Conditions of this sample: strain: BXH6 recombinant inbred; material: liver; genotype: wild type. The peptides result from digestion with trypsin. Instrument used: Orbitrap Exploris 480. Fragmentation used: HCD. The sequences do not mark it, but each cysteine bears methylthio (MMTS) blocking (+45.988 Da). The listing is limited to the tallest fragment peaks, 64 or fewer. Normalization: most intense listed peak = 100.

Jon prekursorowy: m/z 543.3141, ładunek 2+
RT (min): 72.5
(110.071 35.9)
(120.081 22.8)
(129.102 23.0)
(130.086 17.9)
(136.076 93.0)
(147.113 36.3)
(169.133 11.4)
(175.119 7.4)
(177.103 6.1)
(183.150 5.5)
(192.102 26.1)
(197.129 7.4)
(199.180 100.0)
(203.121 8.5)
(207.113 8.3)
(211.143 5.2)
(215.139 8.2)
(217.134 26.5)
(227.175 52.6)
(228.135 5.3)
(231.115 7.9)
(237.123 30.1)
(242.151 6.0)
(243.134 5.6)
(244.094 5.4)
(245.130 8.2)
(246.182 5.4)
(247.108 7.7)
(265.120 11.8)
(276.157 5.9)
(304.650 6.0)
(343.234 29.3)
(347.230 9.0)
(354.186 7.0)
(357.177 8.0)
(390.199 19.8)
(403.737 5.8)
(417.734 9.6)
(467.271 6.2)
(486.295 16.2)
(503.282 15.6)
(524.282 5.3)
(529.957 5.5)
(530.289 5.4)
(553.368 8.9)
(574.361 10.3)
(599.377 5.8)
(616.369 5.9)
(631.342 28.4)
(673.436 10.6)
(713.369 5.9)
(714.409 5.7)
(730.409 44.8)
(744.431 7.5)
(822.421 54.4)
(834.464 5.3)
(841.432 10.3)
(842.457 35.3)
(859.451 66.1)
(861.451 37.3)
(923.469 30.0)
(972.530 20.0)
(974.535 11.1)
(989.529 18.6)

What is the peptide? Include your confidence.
{"LLENLLNEK": "almost certain"}

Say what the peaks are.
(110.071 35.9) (none)
(120.081 22.8) (none)
(129.102 23.0) (y1-H2O)
(130.086 17.9) (y1-NH3)
(136.076 93.0) (none)
(147.113 36.3) (y1)
(169.133 11.4) (none)
(175.119 7.4) (none)
(177.103 6.1) (none)
(183.150 5.5) (none)
(192.102 26.1) (none)
(197.129 7.4) (none)
(199.180 100.0) (a2)
(203.121 8.5) (none)
(207.113 8.3) (none)
(211.143 5.2) (none)
(215.139 8.2) (none)
(217.134 26.5) (none)
(227.175 52.6) (b2)
(228.135 5.3) (none)
(231.115 7.9) (none)
(237.123 30.1) (none)
(242.151 6.0) (none)
(243.134 5.6) (none)
(244.094 5.4) (none)
(245.130 8.2) (none)
(246.182 5.4) (none)
(247.108 7.7) (none)
(265.120 11.8) (none)
(276.157 5.9) (y2)
(304.650 6.0) (none)
(343.234 29.3) (none)
(347.230 9.0) (none)
(354.186 7.0) (none)
(357.177 8.0) (LEN internal)
(390.199 19.8) (y3)
(403.737 5.8) (none)
(417.734 9.6) (none)
(467.271 6.2) (none)
(486.295 16.2) (none)
(503.282 15.6) (y4)
(524.282 5.3) (none)
(529.957 5.5) (none)
(530.289 5.4) (none)
(553.368 8.9) (none)
(574.361 10.3) (none)
(599.377 5.8) (none)
(616.369 5.9) (y5)
(631.342 28.4) (none)
(673.436 10.6) (none)
(713.369 5.9) (none)
(714.409 5.7) (none)
(730.409 44.8) (y6)
(744.431 7.5) (none)
(822.421 54.4) (none)
(834.464 5.3) (none)
(841.432 10.3) (y7-H2O)
(842.457 35.3) (none)
(859.451 66.1) (y7)
(861.451 37.3) (none)
(923.469 30.0) (none)
(972.530 20.0) (y8)
(974.535 11.1) (none)
(989.529 18.6) (none)

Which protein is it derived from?
Microtubule-associated tumor suppressor 1 homolog (Mtus1, Q6IMY1), residues 253 to 261.